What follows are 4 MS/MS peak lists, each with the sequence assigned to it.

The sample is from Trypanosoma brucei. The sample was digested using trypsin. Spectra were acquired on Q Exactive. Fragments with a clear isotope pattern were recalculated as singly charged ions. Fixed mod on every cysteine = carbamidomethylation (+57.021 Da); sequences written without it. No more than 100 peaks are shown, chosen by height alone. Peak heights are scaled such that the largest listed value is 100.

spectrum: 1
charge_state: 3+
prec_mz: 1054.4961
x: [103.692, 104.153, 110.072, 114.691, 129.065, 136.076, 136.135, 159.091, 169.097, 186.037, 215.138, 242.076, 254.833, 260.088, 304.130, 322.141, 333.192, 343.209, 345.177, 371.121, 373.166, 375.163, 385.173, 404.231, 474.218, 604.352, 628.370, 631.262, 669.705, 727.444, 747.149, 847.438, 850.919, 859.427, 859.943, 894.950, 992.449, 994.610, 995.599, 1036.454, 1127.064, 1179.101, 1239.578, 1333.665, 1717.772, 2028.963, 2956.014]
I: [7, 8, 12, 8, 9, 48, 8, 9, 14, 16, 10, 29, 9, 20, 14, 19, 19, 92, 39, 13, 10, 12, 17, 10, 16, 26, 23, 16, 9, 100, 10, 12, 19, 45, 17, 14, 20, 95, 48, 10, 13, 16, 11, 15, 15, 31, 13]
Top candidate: GSDIEELTVFEESHNAM[+15.9949]M[+15.9949]DPAVVTALPAR
Match confidence: strong, 90%
Competing matches: nothing close
Order taken from the database: G1-D3, L7-D19, P20-V22, T24-L26, P27-R29
Interpreted peaks: 110.07: immonium H, 242.08: b3-H2O, 260.09: b3, 343.21: y3, 345.18: a4, 373.17: b4, 628.37: y6, 631.26: b6, 727.44: y7, 994.61: y10

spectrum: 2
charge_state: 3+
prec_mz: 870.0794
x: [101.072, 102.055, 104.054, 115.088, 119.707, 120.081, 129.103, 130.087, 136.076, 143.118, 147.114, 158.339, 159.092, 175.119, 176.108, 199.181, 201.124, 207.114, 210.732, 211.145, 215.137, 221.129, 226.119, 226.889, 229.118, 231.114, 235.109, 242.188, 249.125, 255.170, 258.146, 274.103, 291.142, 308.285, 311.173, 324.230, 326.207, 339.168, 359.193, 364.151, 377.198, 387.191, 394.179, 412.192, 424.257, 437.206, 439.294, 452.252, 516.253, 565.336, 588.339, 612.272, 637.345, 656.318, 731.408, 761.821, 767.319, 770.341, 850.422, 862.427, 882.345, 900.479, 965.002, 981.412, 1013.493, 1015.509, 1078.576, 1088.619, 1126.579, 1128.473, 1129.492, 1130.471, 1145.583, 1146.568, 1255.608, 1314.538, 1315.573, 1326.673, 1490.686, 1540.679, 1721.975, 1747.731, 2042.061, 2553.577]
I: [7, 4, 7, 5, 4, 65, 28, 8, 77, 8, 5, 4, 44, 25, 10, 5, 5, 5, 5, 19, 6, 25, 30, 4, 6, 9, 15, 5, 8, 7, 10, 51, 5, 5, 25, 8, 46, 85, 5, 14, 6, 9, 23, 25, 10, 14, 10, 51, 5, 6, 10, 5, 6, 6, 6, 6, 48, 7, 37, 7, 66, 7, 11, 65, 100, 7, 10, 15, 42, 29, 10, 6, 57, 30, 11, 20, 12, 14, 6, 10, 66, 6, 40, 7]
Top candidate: TGDIVEPLLMPQWFVDCTEMAR
Match confidence: strong, 90%
Competing matches: nothing close
Order taken from the database: T1-D3, V5-M10, P11-W13, C17-E19, M20-A21
Interpreted peaks: 101.07: immonium Q, 102.06: immonium E, 104.05: immonium M, 120.08: immonium F, 159.09: immonium W, 175.12: y1, 274.10: b3, 324.23: internal-PLL, 359.19: a4, 377.20: y3, 387.19: b4, 761.82: y12-NH3++, 767.32: y6, 770.34: y12++, 882.35: y7, 981.41: y8, 1128.47: y9

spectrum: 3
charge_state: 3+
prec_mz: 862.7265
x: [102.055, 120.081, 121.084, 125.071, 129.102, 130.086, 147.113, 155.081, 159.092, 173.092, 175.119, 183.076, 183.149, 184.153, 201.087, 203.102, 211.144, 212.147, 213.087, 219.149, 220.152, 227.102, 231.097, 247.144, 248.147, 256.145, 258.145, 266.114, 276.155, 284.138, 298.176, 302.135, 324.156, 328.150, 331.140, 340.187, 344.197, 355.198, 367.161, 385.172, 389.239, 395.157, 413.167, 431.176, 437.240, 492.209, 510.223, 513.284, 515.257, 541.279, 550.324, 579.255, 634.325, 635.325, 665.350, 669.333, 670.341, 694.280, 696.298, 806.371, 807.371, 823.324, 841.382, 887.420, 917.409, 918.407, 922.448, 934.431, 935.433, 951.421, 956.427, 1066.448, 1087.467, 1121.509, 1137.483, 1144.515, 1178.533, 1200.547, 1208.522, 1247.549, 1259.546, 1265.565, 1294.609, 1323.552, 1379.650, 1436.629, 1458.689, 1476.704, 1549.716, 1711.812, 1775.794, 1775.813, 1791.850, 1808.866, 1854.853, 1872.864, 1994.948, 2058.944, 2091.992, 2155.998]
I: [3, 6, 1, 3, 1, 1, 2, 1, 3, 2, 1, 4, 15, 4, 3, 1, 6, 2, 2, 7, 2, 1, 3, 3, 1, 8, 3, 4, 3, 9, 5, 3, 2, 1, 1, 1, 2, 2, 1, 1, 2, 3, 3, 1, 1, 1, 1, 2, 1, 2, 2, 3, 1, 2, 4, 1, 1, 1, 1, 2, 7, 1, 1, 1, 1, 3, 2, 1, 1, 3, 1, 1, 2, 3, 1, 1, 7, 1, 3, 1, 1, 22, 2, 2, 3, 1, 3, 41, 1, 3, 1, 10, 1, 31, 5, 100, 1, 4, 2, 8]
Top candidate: EATEPWPPELLDAADKEDQM[+15.9949]ER
Match confidence: very strong, 99%
Competing matches: nothing close
Order taken from the database: E1-A2, P8-E9, Q19-E21
Interpreted peaks: 102.06: a1, 159.09: immonium W, 173.09: a2, 175.12: y1, 183.08: b2-H2O, 201.09: b2, 302.14: b3, 324.16: internal-PPE, 328.15: internal-TEP, 340.19: internal-PEL, 413.17: b4-H2O, 431.18: b4, 437.24: internal-PPEL, 510.22: b5-H2O, 515.26: y4-CH4SO, 550.32: internal-PPELL, 579.26: y4, 665.35: internal-PPELLD, 694.28: y5, 696.30: b6-H2O, 823.32: y6, 887.42: y7-CH4SO, 951.42: y7, 1066.45: y8, 1137.48: y9, 1208.52: y10, 1259.55: y11-CH4SO, 1323.55: y11, 1436.63: y12, 1549.72: y13, 1711.81: y15-CH4SO, 1775.81: y15, 1808.87: y16-CH4SO, 1854.85: y16-H2O, 1872.86: y16, 1994.95: y17-CH4SO, 2058.94: y17, 2091.99: y18-CH4SO, 2156.00: y18

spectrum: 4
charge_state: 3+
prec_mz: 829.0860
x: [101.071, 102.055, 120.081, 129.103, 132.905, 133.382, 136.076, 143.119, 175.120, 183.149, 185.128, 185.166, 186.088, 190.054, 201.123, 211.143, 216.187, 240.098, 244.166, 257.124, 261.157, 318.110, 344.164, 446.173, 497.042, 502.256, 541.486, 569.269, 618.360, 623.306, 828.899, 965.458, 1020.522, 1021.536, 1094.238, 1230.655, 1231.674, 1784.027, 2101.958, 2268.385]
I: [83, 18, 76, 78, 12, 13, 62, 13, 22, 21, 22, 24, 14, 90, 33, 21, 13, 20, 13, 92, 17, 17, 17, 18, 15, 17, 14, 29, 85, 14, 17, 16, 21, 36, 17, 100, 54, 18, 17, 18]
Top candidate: [+42.0106]-M[+15.9949]QQPSQQQIQPIDSLSPFLGGK
Match confidence: strong, 90%
Competing matches: nothing close
Order taken from the database: P4-Q10, P11-I12, D13-S16, P17-L19, G20-K22
Interpreted peaks: 101.07: immonium Q, 120.08: immonium F, 129.10: y1-H2O, 190.05: b1, 261.16: y3, 318.11: b2, 446.17: b3, 502.26: y10-NH3++, 569.27: internal-PSQQQ, 618.36: y6, 1020.52: y10, 1230.66: y12